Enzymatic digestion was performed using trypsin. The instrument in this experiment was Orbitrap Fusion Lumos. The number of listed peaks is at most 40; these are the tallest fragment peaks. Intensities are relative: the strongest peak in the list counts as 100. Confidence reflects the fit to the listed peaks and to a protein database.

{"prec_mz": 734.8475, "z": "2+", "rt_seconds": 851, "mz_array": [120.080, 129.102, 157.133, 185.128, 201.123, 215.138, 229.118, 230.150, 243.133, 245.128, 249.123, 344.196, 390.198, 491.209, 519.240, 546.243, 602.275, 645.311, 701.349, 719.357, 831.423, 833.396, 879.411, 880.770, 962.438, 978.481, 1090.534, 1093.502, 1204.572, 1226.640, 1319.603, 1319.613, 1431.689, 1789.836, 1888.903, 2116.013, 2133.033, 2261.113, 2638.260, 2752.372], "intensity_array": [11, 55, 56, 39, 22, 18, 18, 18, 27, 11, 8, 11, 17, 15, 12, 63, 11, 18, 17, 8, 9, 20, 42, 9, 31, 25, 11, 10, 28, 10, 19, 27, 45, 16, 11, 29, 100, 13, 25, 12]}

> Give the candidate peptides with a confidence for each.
{"DLFDVYAVPC(+57.02)NR": "99%"}

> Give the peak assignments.
120.080 -> Imm-F | 201.123 -> a2 | 229.118 -> b2 | 491.209 -> b4 | 546.243 -> y4 | 645.311 -> y5 | 879.411 -> y7 | 978.481 -> y8 | 1093.502 -> y9
Likely also present: ALIEFTKPFVEEVIDNKENSLENEK, 4+, precursor 734.63. Ions: 185.128 -> b2 | 390.198 -> y3 | 519.240 -> y4 | 719.357 -> y6 | 833.396 -> y7 | 962.438 -> y8 | 1090.534 -> y9 | 1204.572 -> y10 | 1319.603 -> y11 | 1789.836 -> y15 | 1888.903 -> y16 | 2133.033 -> y18 | 2261.113 -> y19 | 2638.260 -> y22